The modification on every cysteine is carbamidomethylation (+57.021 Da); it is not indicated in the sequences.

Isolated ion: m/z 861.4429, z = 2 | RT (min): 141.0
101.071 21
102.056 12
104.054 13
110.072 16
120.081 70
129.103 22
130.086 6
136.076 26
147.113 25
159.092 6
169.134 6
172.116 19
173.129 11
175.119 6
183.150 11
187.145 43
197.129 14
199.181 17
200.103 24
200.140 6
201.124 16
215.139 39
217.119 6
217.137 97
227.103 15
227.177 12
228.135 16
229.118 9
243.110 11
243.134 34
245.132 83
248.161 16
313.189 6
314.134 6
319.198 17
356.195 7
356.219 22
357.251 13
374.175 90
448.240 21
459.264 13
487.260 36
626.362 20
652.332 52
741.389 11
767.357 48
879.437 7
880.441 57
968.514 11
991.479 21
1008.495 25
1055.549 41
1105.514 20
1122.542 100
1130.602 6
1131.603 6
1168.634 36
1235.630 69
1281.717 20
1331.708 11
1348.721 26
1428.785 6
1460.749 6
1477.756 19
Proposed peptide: MLELLNQLDGFEATK - almost certain, 99%
Modified residues: none | Precursor mass error: +0.4 ppm | Bonds covered: 12 of 14 | Neutral mass: 1720.871 Da | Order taken from the database: M1-L2, G10-F11
Fragment matches: 147.113: y1, 248.161: y2, 319.198: y3, 448.240: y4, 652.332: y6, 767.357: y7, 880.441: y8, 1008.495: y9, 1122.542: y10, 1235.630: y11, 1348.721: y12, 1477.756: y13, 245.132: b2, 374.175: b3, 487.260: b4, 129.103: y1-H2O, 130.086: y1-NH3, 991.479: y9-NH3, 1105.514: y10-NH3, 217.137: a2, 459.264: a4, 199.181: int. LL-CO, 200.140: int. LN-CO, 201.124: int. LD-CO, 215.139: int. LE-CO, 227.177: int. LL, 228.135: int. LN, 229.118: int. LD, 243.110: int. NQ, 243.134: int. LE, 356.195: int. LNQ, 356.219: int. LEL, 101.071: immonium Q, 102.056: immonium E, 104.054: immonium M, 120.081: immonium F

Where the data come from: Organism: Homo sapiens. Sample details: material: stimulated saliva; extract: LysC and trypsin digest; method: nano-LC C18 reversed phase, Q Exactive HF, top12 DDA HCD. Fragment ions were generated by HCD.